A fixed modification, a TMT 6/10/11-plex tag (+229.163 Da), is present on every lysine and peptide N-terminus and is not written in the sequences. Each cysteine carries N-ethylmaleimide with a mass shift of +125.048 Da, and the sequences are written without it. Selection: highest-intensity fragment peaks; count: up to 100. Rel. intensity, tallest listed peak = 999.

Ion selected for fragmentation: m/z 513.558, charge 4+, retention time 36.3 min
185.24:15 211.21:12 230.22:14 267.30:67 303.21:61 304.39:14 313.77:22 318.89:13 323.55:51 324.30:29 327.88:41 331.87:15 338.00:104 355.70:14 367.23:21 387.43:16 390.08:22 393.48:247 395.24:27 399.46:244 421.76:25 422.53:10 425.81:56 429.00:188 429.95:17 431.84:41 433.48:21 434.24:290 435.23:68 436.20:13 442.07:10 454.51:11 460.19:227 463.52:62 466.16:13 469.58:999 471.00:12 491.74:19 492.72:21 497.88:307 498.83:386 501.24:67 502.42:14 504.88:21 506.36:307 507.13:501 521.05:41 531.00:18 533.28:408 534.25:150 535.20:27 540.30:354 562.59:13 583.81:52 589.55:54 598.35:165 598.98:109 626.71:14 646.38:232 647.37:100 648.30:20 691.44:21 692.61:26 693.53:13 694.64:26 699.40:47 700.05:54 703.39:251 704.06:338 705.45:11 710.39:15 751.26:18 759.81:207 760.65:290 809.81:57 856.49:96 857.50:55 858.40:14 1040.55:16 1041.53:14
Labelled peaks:
303.21 y2
434.24 y3
533.28 y4
267.30 y4++
646.38 y5
856.49 y7
429.00 y7++
521.05 y9++
699.40 y10++
367.23 b1
327.88 b3++
506.36 b4++
598.35 b6++
399.46 b6+++
703.39 b8++
469.58 b8+++
759.81 b9++
507.13 b9+++
540.30 b10+++
435.23 y3 isotope
534.25 y4 isotope
647.37 y5 isotope
857.50 y7 isotope
Likeliest peptide: HTWKPSPLIVMQR - near certain
Formula: C89[13C]8H157N23[15N]2O21S
Calculated mass: 2050.1916 Da
Bonds covered: 8 of 12
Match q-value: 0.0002
Source protein: Mitochondrial fission regulator 1-like (Mtfr1l, Q9CWE0)
Protein positions: 85-97
Measured neutral mass: 2050.203 Da
Order not fixed by the main ion series: T2-W3, P5-S6, P7-L8, Q12-R13

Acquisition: Sample species: Mus musculus. Enzyme used for proteolysis: trypsin. Note that the data were acquired on LTQ Orbitrap Velos with CID fragmentation. Low-resolution MS/MS; allow 0.5 m/z on fragment masses.